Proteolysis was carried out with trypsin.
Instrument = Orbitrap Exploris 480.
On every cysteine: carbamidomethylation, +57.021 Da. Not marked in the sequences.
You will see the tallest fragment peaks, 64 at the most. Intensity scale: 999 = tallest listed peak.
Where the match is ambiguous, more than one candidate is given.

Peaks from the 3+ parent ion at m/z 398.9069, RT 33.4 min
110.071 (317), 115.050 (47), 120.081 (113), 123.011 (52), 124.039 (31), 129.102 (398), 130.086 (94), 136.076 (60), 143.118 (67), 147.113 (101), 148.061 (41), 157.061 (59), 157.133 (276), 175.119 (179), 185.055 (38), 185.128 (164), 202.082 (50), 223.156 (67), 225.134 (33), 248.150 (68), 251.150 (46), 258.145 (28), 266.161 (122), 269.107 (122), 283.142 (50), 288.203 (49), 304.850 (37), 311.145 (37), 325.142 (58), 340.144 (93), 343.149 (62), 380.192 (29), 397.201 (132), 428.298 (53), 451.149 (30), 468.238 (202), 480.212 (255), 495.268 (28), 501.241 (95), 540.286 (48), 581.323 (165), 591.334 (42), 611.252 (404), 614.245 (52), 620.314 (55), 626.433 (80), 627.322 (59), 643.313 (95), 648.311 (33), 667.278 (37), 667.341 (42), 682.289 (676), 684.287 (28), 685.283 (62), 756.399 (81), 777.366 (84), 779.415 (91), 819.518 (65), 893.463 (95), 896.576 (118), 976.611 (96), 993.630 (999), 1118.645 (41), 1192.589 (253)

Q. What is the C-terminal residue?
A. The residue is arginine (R).

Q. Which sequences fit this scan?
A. SNPNRPLLKR, 98%

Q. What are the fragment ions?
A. [(175.119, "y1"), (185.055, "b2-NH3"), (202.082, "b2"), (626.433, "y5"), (779.415, "b7"), (896.576, "y7"), (976.611, "y8-NH3"), (993.630, "y8")]

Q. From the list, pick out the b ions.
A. b2 and b7.